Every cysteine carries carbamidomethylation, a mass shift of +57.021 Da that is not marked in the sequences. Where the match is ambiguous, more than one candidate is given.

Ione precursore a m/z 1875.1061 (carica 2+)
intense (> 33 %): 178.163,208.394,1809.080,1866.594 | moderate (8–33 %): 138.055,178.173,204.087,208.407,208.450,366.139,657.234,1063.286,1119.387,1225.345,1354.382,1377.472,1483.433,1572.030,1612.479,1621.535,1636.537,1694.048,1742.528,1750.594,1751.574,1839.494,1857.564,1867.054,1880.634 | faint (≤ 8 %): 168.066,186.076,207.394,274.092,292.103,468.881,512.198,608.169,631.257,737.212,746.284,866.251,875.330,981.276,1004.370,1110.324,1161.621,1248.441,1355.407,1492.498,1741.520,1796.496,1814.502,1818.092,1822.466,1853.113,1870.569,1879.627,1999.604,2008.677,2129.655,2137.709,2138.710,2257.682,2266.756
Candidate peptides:
#1 KEEEDDEEDEEDEEEEEEEEDEDEEEDDDD, 99%
Mods: none
Formula: C141H197N31O89
Monoisotopic mass: 3748.1842 Da
Mass error: +3.6 ppm
Cleavages seen: 21 of 29
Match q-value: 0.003
Source protein: High mobility group protein B1 (Hmgb1, P63158)
Protein positions: 185-214
Protein's organism: Mus musculus
Neutral mass: 3748.198 Da
Cleavage: one end was not made by the enzyme
Labelled peaks: 608.169 y(5); 737.212 y(6); 866.251 y(7); 981.276 y(8); 1110.324 y(9); 1225.345 y(10); 1354.382 y(11); 1483.433 y(12); 1612.479 y(13); 1741.520 y(14); 1870.569 y(15); 1999.604 y(16); 2257.682 y(18); 631.257 b(5); 746.284 b(6); 875.330 b(7); 1004.370 b(8); 1119.387 b(9); 1248.441 b(10); 1377.472 b(11); 1492.498 b(12); 1621.535 b(13); 1750.594 b(14); 1879.627 b(15); 2008.677 b(16); 2137.709 b(17); 2266.756 b(18); 1742.528 b(28)-NH3(2+); 1866.594 prec-NH3(2+); 1880.634 b(15) isotope; 2138.710 b(17) isotope

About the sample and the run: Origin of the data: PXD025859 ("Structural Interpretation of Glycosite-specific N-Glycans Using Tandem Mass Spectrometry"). Sample details: organism: Mus musculus; material: brain; treatment: untreated; extract: C18 desalting, MAX then HILIC glycopeptide enrichment. Peptides were produced with trypsin as the protease. MS/MS on Orbitrap Fusion Lumos, fragmentation by HCD.